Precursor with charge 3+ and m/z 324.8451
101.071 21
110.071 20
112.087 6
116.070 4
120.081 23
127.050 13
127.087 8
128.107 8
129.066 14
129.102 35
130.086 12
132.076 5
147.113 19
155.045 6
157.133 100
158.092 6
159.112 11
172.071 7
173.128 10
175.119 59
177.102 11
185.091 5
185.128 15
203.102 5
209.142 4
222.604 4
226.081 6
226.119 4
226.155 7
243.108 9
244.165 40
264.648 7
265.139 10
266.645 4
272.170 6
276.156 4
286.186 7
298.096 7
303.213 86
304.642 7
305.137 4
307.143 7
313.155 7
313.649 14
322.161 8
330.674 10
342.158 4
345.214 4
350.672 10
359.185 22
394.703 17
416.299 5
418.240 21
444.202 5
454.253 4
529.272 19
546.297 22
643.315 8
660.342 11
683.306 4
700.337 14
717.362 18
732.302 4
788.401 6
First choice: ALAGNQDKR (very strong, 99%)
Modified residues: none | Chemical formula: C39H69N15O14 | Mass error: -1.4 ppm | Intensity explained: 60% | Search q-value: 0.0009 | Protein's organism: Homo sapiens | Precursor neutral mass: 971.513 Da | Peptide ends: one end was not made by the enzyme | Order not fixed by the main ion series: A1-L2
Peak identities:
101.071 21 immonium Q
110.071 20 ?
112.087 6 immonium R-NH3
116.070 4 ?
120.081 23 ?
127.050 13 ?
127.087 8 ?
128.107 8 ?
129.066 14 internal-AG
129.102 35 ?
130.086 12 ?
132.076 5 ?
147.113 19 ?
155.045 6 ?
157.133 100 a2
158.092 6 y1-NH3
159.112 11 ?
172.071 7 internal-GN
173.128 10 ?
175.119 59 y1
177.102 11 ?
185.091 5 ?
185.128 15 b2
203.102 5 ?
209.142 4 ?
222.604 4 ?
226.081 6 ?
226.119 4 ?
226.155 7 ?
243.108 9 internal-NQ
244.165 40 ?
264.648 7 y4-H2O++
265.139 10 y4-NH3++
266.645 4 ?
272.170 6 ?
276.156 4 ?
286.186 7 y2-NH3
298.096 7 ?
303.213 86 y2
304.642 7 ?
305.137 4 ?
307.143 7 ?
313.155 7 ?
313.649 14 ?
322.161 8 y5-NH3++
330.674 10 y5++
342.158 4 ?
345.214 4 ?
350.672 10 y6-NH3++
359.185 22 y6++
394.703 17 y7++
416.299 5 ?
418.240 21 y3
444.202 5 ?
454.253 4 ?
529.272 19 y4-NH3
546.297 22 y4
643.315 8 y5-NH3
660.342 11 y5
683.306 4 ?
700.337 14 y6-NH3
717.362 18 y6
732.302 4 ?
788.401 6 y7

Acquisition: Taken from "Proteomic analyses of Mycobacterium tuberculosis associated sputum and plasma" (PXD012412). Species listed for the study: Mycobacterium tuberculosis and Homo sapiens. Sample details: material: blood plasma; extract: FASP tryptic digest. Proteins were proteolysed with trypsin. Mass spectrometer Q Exactive, fragmentation HCD.